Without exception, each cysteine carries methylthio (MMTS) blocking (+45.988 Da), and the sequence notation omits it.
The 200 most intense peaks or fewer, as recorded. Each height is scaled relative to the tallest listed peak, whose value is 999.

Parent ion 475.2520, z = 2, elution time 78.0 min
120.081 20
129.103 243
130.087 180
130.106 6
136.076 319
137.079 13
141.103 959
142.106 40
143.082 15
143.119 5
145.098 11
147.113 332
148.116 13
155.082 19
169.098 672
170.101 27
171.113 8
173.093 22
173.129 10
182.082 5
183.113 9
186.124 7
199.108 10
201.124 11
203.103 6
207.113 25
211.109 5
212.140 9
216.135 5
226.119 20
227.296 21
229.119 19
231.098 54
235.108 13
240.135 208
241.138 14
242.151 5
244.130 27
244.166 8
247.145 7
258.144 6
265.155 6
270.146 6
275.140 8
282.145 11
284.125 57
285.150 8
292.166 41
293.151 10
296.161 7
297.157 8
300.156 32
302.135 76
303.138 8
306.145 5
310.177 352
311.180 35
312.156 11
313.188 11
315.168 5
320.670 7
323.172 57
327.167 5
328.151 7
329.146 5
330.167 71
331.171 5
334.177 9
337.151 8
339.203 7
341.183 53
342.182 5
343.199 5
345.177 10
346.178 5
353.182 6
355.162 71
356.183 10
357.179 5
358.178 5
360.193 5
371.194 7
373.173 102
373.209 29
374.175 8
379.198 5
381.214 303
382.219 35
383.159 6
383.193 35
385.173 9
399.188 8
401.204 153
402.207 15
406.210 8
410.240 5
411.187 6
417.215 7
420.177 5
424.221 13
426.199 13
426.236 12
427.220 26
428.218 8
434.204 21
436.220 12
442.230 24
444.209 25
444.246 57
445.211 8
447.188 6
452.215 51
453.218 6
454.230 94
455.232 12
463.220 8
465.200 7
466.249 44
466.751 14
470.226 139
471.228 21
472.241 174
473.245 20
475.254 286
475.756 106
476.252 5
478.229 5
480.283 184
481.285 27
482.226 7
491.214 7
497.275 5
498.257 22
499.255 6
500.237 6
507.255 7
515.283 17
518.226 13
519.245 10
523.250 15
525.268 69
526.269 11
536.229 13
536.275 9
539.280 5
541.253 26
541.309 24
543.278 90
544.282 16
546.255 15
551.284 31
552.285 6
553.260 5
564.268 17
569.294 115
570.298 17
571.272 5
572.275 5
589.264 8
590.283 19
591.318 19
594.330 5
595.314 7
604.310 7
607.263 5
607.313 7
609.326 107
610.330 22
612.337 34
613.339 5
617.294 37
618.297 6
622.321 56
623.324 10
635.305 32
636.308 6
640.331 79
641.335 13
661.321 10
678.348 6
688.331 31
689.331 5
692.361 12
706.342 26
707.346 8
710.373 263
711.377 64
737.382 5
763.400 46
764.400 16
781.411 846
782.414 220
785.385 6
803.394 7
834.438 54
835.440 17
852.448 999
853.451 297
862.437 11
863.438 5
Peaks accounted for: 129.103 y1-H2O, 130.087 y1-NH3, 130.106 y1-H2O isotope, 136.076 imm Y, 137.079 imm Y isotope, 141.103 a2, 142.106 a2 isotope, 143.082 internal AA, 143.119 internal VA-CO, 145.098 internal AT-CO, 147.113 y1, 148.116 y1 isotope, 155.082 internal AT-H2O, 169.098 b2, 170.101 b2 isotope, 171.113 internal VA, 173.093 internal AT, 201.124 internal EV-CO, 203.103 internal TE-CO, 207.113 internal AY-CO, 211.109 internal EV-H2O, 212.140 a3, 226.119 internal AAT-H2O, 229.119 internal EV, 231.098 internal TE, 235.108 internal AY, 240.135 b3, 241.138 b3 isotope, 244.130 internal AAT, 282.145 internal EVA-H2O, 284.125 internal ATE-H2O, 292.166 y2-H2O, 293.151 y2-NH3, 296.161 y5-H2O^2+, 300.156 internal EVA, 302.135 internal ATE, 303.138 internal ATE isotope, 310.177 y2, 311.180 y2 isotope, 312.156 internal TEV-H2O, 313.188 a4, 323.172 b4-H2O, 330.167 internal TEV, 331.171 internal TEV isotope, 334.177 internal VAY, 341.183 b4, 342.182 b4 isotope, 373.173 internal AATE, 374.175 internal AATE isotope, 381.214 y3, 382.219 y3 isotope, 401.204 internal ATEV, 402.207 internal ATEV isotope, 442.230 a5, 452.215 b5-H2O, 453.218 b5-H2O isotope, 463.220 internal EVAY, 466.249 parent-H2O^2+, 466.751 parent-H2O^2+ isotope, 470.226 b5, 471.228 b5 isotope, 475.254 parent^2+, 475.756 parent^2+ isotope, 480.283 y4, 481.285 y4 isotope, 551.284 b6-H2O, 552.285 b6-H2O isotope, 569.294 b6, 570.298 b6 isotope, 591.318 y5-H2O, 609.326 y5, 610.330 y5 isotope, 612.337 a7, 613.339 a7 isotope, 622.321 b7-H2O, 623.324 b7-H2O isotope, 640.331 b7, 641.335 b7 isotope, 692.361 y6-H2O, 710.373 y6, 711.377 y6 isotope, 763.400 y7-H2O, 764.400 y7-H2O isotope, 781.411 y7, 782.414 y7 isotope, 785.385 b8-H2O, 803.394 b8, 834.438 y8-H2O, 835.440 y8-H2O isotope, 852.448 y8, 853.451 y8 isotope
Peptide matches:
  PAATEVAYK: 0.99
Modifications: none
Chemical formula: C43H68N10O14
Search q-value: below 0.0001
Residues whose order the peaks leave open: none

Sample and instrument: Sample species: Arabidopsis thaliana. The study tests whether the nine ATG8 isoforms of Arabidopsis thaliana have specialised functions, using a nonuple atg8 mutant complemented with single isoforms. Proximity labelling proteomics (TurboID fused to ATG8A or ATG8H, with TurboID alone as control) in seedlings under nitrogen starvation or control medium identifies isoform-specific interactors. Experimental condition: strain: Col-0; material: seedlings, 7-day-old; extract: streptavidin pull-down of biotinylated proteins, on-bead trypsin digest. Protease used: trypsin. The spectra come from Orbitrap Exploris 480, and fragmentation was by HCD.